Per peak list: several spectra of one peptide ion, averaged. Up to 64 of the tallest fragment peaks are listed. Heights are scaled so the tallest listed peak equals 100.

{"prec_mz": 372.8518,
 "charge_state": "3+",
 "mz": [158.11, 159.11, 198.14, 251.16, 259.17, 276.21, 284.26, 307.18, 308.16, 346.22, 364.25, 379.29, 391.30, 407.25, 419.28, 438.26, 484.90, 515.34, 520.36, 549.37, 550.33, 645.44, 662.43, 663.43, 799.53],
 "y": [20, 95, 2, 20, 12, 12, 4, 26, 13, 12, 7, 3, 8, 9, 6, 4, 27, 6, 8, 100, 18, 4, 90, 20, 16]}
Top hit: MWHIWSTR
How sure: confident
Close rivals: none
Elemental formula: C52H73N15O11S
Theoretical neutral mass: 1115.5335 Da
Explained intensity: 75%
Backbone bonds with an ion: 4 of 7
Residues the ladder does not order: M1-W2, W5-S6, T7-R8
Annotation:
y1-NH3: 158.11
W immonium: 159.11
y2-NH3: 259.17
y2: 276.21
y3-NH3: 346.22
y6-H2O^2: 391.30
y4: 549.37
y4 13C: 550.33
y5-NH3: 645.44
y5: 662.43
y5 13C: 663.43
y6: 799.53

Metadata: The material is from Zea mays. Note that fragmentation was by HCD. Fragments were measured at unit resolution, so match them within 0.5 m/z.